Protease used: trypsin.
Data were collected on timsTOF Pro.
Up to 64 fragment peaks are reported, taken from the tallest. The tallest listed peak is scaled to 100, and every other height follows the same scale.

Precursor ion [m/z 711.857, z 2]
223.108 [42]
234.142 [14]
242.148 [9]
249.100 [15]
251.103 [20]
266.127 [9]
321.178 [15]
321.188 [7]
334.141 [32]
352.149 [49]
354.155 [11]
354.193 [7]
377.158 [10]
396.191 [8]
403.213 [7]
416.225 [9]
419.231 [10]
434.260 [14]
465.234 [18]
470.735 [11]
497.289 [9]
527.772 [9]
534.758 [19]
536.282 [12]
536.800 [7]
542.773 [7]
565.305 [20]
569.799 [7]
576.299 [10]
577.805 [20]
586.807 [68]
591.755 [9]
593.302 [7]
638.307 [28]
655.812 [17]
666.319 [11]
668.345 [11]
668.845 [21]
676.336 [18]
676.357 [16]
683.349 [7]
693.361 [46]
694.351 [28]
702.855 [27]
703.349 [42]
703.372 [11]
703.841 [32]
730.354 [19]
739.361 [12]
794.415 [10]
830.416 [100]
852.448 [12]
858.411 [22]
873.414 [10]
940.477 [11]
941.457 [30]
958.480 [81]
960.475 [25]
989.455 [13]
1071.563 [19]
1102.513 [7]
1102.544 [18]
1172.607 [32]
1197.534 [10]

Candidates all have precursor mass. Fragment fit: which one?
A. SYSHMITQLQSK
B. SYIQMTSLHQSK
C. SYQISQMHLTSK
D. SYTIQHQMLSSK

The answer is D.

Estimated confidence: near certain, 99%
Peak labels:
223.11	a2
234.14	y2
242.15	internal IQ
251.10	b2
266.13	internal QH
321.18	y3
334.14	b3-H2O
352.15	b3
434.26	y4
465.23	b4
470.74	y8-H2O++
527.77	y9-NH3++
536.28	y9++
542.77	b9-H2O++
565.31	y5
577.81	y10-H2O++
586.81	y10++
593.30	b5
668.35	y11++
676.34	y6-NH3
693.36	y6
702.86	prec-H2O++
703.35	prec-NH3++
730.35	b6
830.42	y7
858.41	b7
940.48	y8-H2O
941.46	y8-NH3
958.48	y8
989.46	b8
1071.56	y9
1102.54	b9
1172.61	y10